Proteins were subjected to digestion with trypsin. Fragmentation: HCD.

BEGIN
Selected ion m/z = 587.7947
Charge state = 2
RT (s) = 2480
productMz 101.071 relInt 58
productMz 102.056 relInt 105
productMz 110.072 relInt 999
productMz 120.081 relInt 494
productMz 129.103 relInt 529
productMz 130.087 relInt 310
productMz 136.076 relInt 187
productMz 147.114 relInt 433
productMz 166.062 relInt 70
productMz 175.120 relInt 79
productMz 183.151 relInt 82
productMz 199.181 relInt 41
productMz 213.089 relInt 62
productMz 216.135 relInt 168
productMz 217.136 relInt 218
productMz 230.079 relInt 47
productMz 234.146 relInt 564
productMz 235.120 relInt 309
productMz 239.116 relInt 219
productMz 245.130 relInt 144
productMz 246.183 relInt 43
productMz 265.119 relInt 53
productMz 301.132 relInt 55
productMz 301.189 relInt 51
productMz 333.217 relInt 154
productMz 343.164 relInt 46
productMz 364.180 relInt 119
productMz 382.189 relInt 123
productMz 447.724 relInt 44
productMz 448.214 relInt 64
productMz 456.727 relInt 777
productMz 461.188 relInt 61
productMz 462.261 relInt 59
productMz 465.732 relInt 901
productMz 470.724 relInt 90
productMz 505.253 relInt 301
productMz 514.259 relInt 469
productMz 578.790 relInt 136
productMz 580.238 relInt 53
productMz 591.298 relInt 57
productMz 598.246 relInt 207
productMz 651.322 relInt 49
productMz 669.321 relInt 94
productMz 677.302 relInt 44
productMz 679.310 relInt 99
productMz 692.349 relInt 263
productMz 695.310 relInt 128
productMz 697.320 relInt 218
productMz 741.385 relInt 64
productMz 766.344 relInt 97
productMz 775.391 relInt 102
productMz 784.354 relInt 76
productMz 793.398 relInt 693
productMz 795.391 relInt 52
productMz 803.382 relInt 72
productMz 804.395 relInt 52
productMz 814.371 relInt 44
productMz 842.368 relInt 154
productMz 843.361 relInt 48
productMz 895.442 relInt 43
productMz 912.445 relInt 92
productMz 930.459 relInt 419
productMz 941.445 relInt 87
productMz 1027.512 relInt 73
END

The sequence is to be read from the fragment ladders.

The precursor is at m/z 587.7947, its charge is 2+, and its neutral mass is 1173.575 Da.

y series | from C-terminus | start H2O + H+ (19.018):
y1 147.114: +128.096 = K
y2 234.146: +87.032 = S
y3 333.217: +99.071 = V
y4 462.261: +129.044 = E
y5 591.298: +129.037 = E
y6 692.349: +101.051 = T
y7 793.398: +101.049 = T
y8 930.459: +137.061 = H
y9 1027.512: +97.053 = P
Delta (MH+ - last y): 147.07 = F

b series, reading in from the N-terminus, initial value a proton (1.007):
b2 245.130: +244.123 = maybe F + P, or L/I + M; order not shown
b3 382.189: +137.059 = H
b ion 842.368: +460.179 = a stretch that the mass alone does not identify
b ion 941.445: +99.077 = V
Spacing between the final b ion and MH+ minus water: 215.13 = maybe K + S; order not shown

Peptide match FPHTTEEVSK; calc. mass 1173.567 Da.

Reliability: high
Fragment matches:
ion	m/z
immonium E	102.056
immonium H	110.072
immonium F	120.081
y1-H2O	129.103
y1-NH3	130.087
y1	147.114
y2-H2O	216.135
a2	217.136
y2	234.146
int. PH	235.120
int. HT	239.116
b2	245.130
y3	333.217
b3-H2O	364.180
b3	382.189
y8-H2O++	456.727
int. TTEE	461.188
y4	462.261
y8++	465.732
y9-H2O++	505.253
y9++	514.259
p-H2O++	578.790
y5	591.298
y6	692.349
y7-H2O	775.391
y7	793.398
b7	842.368
y8-H2O	912.445
y8	930.459
b8	941.445
y9	1027.512